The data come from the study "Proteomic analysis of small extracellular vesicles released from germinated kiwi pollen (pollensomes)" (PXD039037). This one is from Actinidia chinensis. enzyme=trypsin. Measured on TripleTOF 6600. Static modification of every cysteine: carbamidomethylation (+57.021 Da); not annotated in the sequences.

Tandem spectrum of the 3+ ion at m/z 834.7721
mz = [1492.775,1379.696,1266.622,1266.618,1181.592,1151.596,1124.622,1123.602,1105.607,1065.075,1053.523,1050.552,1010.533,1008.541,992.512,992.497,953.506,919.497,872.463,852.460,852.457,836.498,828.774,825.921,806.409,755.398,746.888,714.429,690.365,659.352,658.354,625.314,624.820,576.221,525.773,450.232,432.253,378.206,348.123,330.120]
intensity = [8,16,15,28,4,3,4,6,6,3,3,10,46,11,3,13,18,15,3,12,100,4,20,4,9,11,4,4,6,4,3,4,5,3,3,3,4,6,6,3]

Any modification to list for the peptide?
No, nothing to report.

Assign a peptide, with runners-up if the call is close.
* NVVHQLDLMTDLLGTPPPESVAR (99%)

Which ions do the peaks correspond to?
348.12 = internal-MTD; 378.21 = y7²⁺; 432.25 = y4; 525.77 = b9²⁺; 658.35 = y6; 690.37 = b12²⁺; 746.89 = b13²⁺; 755.40 = y7; 806.41 = b7; 825.92 = b15²⁺; 828.77 = precursor-H2O³⁺; 852.46 = y8; 919.50 = b8; 953.51 = y9; 992.51 = y10-H2O; 1010.53 = y10; 1050.55 = b9; 1105.61 = y11-H2O; 1123.60 = y11; 1151.60 = b10; 1266.62 = b11; 1379.70 = b12; 1492.78 = b13

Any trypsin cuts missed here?
Count: 0.

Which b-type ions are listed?
b7, b8, b9, b10, b11, b12, b13 and b15.

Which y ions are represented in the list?
y4, y6, y7, y8, y9, y10 and y11.